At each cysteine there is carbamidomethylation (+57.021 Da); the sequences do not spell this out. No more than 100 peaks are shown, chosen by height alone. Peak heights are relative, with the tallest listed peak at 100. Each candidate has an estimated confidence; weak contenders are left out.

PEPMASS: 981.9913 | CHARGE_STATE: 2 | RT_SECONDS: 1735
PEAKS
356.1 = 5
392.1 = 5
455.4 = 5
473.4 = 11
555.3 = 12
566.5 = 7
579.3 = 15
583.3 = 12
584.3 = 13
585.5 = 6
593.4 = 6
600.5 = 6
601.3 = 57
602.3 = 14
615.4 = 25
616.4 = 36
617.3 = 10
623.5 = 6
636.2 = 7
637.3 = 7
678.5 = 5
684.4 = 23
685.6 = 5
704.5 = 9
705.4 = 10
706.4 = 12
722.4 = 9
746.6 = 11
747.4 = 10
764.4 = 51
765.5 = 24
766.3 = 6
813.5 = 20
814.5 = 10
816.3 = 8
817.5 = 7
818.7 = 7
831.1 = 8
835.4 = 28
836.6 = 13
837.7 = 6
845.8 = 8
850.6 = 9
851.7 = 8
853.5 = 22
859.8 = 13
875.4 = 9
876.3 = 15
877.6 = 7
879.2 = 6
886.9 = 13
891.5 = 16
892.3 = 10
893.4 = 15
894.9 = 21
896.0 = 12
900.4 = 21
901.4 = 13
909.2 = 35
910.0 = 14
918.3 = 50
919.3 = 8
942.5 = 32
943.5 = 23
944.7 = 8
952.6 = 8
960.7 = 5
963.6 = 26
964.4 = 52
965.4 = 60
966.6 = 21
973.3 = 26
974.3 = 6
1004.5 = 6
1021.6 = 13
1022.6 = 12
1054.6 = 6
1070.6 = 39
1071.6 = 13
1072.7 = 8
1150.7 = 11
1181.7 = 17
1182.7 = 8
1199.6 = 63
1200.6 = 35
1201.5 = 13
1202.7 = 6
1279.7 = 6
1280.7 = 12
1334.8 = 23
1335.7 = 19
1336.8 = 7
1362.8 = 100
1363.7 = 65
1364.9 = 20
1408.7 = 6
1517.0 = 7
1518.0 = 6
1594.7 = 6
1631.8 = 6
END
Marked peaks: y6 (601.3); y7 (764.4); y8 (893.4); y9 (1021.6); y10 (1150.7); y11 (1279.7); y12 (1408.7); y14 (1594.7); b5 (555.3); b6 (684.4); b7 (813.5); b8 (942.5); b9 (1070.6); b10 (1199.6); b11 (1362.8); b16++ (909.2); y6-NH3 (584.3); y8-H2O (875.4); y9-NH3 (1004.5); y6-NH3 iso1 (585.5); y6 iso1 (602.3); b6 iso1 (685.6); y7 iso1 (765.5); b7 iso1 (814.5); b8 iso1 (943.5); b9 iso1 (1071.6); b10 iso1 (1200.6); b11 iso1 (1363.7)
Potential peptides:
1. VLRGEEEEKEYPGNSVK [high]
Mods: none
Chemical formula: C84H135N23O31
Calculated monoisotopic mass: 1961.9694 Da
Precursor mass error: -0.7 ppm
Share of listed intensity explained: 43%
Cleavages seen: 9 of 16
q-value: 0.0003
Protein match: Probable butyrate kinase (buk, A0A7V9Z3I8)
Protein positions: 349-365
Protein's organism: Thermaerobacillus caldiproteolyticus

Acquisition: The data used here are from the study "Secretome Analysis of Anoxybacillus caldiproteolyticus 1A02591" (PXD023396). Taxonomy: Thermaerobacillus caldiproteolyticus. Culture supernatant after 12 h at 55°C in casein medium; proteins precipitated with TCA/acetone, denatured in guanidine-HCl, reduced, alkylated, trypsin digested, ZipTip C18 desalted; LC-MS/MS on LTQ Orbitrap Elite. Sample details: strain: 1A02591; material: culture supernatant (secretome); medium: casein medium (0.3% casein, 0.2% yeast extract, artificial seawater, pH 7.5); time: 12 h growth at 55°C; extract: TCA/acetone precipitated proteins, trypsin digest; genome: JAEILW000000000. The peptides result from digestion with trypsin. Instrument used: LTQ Orbitrap Elite. Fragmentation used: CID. Low-resolution MS/MS; allow 0.5 m/z on fragment masses.